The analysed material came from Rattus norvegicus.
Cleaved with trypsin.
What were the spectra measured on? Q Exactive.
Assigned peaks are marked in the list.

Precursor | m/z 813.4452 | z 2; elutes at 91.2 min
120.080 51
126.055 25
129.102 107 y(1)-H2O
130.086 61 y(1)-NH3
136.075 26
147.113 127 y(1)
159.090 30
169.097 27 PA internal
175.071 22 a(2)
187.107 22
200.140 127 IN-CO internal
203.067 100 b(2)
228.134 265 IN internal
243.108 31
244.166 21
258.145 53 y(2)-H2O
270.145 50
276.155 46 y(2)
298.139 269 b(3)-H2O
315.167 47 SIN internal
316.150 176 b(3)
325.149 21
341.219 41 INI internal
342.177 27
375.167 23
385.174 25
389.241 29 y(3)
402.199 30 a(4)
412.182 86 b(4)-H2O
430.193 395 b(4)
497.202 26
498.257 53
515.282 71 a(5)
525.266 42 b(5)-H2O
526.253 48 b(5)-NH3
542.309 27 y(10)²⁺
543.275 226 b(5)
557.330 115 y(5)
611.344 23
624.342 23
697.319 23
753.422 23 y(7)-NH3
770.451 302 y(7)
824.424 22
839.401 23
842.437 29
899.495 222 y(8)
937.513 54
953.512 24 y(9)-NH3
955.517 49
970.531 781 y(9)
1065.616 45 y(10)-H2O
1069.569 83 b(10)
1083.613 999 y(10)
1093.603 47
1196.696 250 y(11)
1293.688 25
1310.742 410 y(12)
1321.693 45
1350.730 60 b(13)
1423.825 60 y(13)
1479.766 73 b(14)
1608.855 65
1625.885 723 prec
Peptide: DSINILAEGRPALEK
Match confidence: firm, 99%
Mods: none
Calculated monoisotopic mass: 1624.8784 Da
Precursor error: -1.6 ppm
Bonds covered: 11 of 14
Protein match: Phosphoribosylformylglycinamidine synthase (Pfas, D4AB17)
Location: 172-186
Measured neutral mass: 1624.876 Da
Residues whose order the peaks leave open: D1-S2, G9-R10, P11-A12